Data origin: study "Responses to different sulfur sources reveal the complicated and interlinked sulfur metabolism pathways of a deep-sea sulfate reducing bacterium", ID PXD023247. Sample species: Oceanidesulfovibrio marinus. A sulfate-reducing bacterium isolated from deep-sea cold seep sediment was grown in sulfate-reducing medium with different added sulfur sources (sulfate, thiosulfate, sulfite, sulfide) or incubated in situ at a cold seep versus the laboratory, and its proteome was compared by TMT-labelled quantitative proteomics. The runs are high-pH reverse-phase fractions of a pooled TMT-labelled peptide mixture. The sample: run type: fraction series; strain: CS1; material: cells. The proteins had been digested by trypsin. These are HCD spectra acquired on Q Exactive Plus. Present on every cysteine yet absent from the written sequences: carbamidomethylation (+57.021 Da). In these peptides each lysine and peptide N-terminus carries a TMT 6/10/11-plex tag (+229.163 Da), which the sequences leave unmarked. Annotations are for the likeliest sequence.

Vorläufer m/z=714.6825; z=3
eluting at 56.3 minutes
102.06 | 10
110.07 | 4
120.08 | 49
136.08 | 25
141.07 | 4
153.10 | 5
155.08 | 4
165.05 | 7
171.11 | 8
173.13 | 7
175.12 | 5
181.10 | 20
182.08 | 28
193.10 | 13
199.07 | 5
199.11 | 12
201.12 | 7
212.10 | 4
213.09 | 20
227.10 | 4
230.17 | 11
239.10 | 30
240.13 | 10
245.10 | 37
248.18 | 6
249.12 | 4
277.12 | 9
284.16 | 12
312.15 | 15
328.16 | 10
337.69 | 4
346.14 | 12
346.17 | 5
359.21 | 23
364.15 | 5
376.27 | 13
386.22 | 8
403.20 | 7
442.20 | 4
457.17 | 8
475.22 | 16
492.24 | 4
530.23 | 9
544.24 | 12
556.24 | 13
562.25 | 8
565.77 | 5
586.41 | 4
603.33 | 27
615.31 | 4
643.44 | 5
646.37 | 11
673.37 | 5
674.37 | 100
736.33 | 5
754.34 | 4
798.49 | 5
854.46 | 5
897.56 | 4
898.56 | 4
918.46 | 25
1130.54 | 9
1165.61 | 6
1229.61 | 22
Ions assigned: 182.08: y(1), 239.10: y(2), 359.21: b(1), 603.33: b(3), 674.37: b(4), 918.46: b(6), 1130.54: b(8), 1229.61: b(9), 854.46: b(6)-CH4SO, 1165.61: b(9)-CH4SO, 646.37: a(4), 171.11: int LG, 173.13: int SL-CO, 181.10: int PT-H2O, 199.11: int PT, 201.12: int SL, 213.09: int PD, 245.10: int PM[+15.9949], 249.12: int TF, 277.12: int FE, 312.15: int PDV, 328.16: int PTF-H2O, 346.14: int FES-H2O, 346.17: int PTF, 364.15: int FES, 457.17: int PM[+15.9949]PD, 475.22: int PTFE, 556.24: int PM[+15.9949]PDV, 562.25: int PTFES, 102.06: imm(E), 120.08: imm(F), 136.08: imm(Y), 230.17: intact tag
Best candidate: EPFAPM[+15.9949]PDVPTFESLGY
How sure: 99%
Elemental formula: C97[13C]4H145N18[15N]O30S
Precursor error: +1.2 ppm
Source protein: Tripartite tricarboxylate transporter substrate binding protein (DQK91_02530, A0A6P1ZLY3)
Position in protein: 224-240
Measured neutral mass: 2141.026 Da